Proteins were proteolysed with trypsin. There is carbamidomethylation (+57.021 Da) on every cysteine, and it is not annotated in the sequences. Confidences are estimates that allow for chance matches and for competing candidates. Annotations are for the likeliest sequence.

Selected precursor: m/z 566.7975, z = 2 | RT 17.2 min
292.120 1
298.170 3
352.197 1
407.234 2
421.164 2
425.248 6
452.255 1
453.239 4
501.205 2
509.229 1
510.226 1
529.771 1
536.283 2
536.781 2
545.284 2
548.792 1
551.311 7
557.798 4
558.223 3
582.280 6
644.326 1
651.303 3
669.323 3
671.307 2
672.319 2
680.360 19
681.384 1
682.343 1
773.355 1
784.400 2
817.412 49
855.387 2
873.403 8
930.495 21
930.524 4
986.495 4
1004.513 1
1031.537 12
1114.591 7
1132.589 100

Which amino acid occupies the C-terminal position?
K, lysine.

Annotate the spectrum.
- 551.31: y5
- 680.36: y6 +E
- 817.41: y7 +H
- 930.50: y8 +I
- 1031.54: y9 +T
- 453.24: b4
- 582.28: b5 +E
- 669.32: b6 +S
- 873.40: b8 +FG
- 986.50: b9 +I
- 298.17: b3-H2O
- 651.30: b6-H2O
- 855.39: b8-H2O
- 425.25: a4
- 557.80: prec-H2O(2+)
- 1132.59: prec
- 352.20: int TIH
- 501.21: int HESF

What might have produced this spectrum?
TTIHESFGIK (confident, 99%)

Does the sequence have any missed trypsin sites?
Zero missed sites.

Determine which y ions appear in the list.
y5, y6, y7, y8 and y9.

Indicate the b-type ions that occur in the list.
b4, b5, b6, b8 and b9.

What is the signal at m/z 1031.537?
The signal at m/z 1031.537 corresponds to y9, namely the last 9 residues (TIHESFGIK), charge 1+.